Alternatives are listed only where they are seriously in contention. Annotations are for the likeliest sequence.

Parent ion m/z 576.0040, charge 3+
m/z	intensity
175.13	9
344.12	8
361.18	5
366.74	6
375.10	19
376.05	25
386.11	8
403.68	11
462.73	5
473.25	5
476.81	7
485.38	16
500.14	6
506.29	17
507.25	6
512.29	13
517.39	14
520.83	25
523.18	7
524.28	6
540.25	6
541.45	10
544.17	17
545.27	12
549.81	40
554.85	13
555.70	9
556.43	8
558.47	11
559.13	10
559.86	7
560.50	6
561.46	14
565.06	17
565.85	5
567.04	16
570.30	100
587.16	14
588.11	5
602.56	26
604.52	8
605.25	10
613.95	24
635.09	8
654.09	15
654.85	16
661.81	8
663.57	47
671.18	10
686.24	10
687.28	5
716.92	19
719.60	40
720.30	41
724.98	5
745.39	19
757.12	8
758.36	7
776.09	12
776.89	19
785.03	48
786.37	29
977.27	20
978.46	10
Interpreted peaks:
mz,ion
175.13,y1 +R
344.12,y6++
602.56,y10++
671.18,y11++ +H
386.11,b1 +[+229.1629]-R
523.18,b2 +H
485.38,b5++ +PE[+57.0215]Y
520.83,b6++ +A
613.95,b8++ +VS
663.57,b9++ +V
720.30,b10++ +L
776.89,b11++ +L
506.29,b2-NH3
561.46,b7-H2O++
507.25,b2-NH3 M+1
Best hit: [+229.1629]-RHPE[+57.0215]YAVSVLLR - 45% or [+229.1629]-RH[+57.0215]PEYAVSVLLR - 25%

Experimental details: The specimen is from Mus musculus. The proteins had been digested by trypsin. Frag. method: CID. Fragment masses are of low resolution, good to about 0.5 m/z.